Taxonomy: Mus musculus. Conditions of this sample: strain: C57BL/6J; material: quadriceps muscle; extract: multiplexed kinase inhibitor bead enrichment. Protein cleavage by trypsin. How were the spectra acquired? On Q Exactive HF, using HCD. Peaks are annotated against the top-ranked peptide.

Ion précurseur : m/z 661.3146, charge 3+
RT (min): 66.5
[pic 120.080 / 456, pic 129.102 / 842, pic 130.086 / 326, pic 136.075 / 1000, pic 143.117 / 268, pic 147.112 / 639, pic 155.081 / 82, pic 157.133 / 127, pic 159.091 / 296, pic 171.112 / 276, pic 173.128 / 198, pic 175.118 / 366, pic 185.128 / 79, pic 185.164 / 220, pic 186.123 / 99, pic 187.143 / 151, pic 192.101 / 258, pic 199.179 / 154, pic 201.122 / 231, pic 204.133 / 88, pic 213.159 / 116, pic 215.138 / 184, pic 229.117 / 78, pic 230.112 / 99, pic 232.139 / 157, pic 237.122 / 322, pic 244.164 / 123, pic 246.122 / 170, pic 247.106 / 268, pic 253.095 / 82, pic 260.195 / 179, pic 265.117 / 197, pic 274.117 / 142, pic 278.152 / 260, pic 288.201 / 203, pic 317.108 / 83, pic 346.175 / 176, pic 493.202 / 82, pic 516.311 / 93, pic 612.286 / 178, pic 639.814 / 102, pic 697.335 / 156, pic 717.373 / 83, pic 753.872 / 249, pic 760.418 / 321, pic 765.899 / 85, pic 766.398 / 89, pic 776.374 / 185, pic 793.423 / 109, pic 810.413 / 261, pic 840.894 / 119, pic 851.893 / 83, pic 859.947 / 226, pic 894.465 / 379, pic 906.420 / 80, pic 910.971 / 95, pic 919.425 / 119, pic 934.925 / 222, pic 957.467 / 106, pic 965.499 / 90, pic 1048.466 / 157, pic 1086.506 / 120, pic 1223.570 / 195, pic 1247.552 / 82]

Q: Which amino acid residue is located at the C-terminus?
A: Lysine (K)

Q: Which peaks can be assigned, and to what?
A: 136.075 imm(Y) | 129.102 y1-H2O | 147.112 y1 | 130.086 y1-NH3 | 171.112 b2 | 143.117 a2 | 278.152 y2 | 934.925 y17^2 | 1223.570 y10 | 776.374 y14^2 | 612.286 y10^2 | 697.335 y12^2 | 1086.506 y9 | 840.894 y15^2 | 957.467 y8 | 906.420 y16^2

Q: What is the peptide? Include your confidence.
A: IGMESAGIHETTYNSIMK (confident, 99%)

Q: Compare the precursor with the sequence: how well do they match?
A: Calculation gives m/z 661.3168, hence an error of -3.3 ppm.

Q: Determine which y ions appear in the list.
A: y1, y2, y8, y9, y10, y12, y14, y15, y16 and y17.

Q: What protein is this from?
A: Actin, alpha skeletal muscle (Acta1, P68134), residues 269 to 286 (not unique: other genes encoding it, 4).

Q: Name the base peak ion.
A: m/z 136.075 is imm(Y): the immonium ion of tyrosine.